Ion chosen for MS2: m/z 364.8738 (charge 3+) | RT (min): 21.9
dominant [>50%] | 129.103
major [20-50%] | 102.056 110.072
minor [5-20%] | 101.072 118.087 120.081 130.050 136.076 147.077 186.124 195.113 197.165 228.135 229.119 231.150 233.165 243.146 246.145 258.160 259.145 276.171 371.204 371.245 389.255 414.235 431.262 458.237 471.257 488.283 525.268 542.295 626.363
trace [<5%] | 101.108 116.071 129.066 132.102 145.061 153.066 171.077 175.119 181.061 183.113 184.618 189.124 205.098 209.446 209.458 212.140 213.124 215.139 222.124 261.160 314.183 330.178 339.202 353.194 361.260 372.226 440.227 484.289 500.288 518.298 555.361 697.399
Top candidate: KFLESGGKQV
How sure: firm, 99%
Calculated monoisotopic mass: 1091.5975 Da
Matched intensity: 42%
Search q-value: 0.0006
Residues the ladder does not order: K1-F2, G7-K8
Peak identities:
- 101.072: imm. Q
- 101.108: a1
- 102.056: imm. E
- 118.087: y1
- 120.081: imm. F
- 186.124: b3-H2O^2
- 228.135: y2-H2O
- 229.119: y2-NH3
- 243.146: internal-GGK
- 246.145: y2
- 258.160: b2-H2O
- 259.145: b2-NH3
- 276.171: b2
- 314.183: internal-GKQ
- 330.178: internal-SGGK
- 361.260: a3
- 371.204: internal-GGKQ
- 371.245: b3-H2O
- 372.226: b3-NH3
- 389.255: b3
- 414.235: y4-NH3
- 431.262: y4
- 471.257: y5-NH3
- 488.283: y5
- 500.288: b4-H2O
- 518.298: b4

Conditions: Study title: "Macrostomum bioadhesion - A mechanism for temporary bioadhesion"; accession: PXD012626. The sample was obtained from Macrostomum lignano. Sample details: strain: DV1; material: tail tissue; extract: deglycosylated. The protease here was Lys-N. Fragmentation: HCD; instrument: Q Exactive.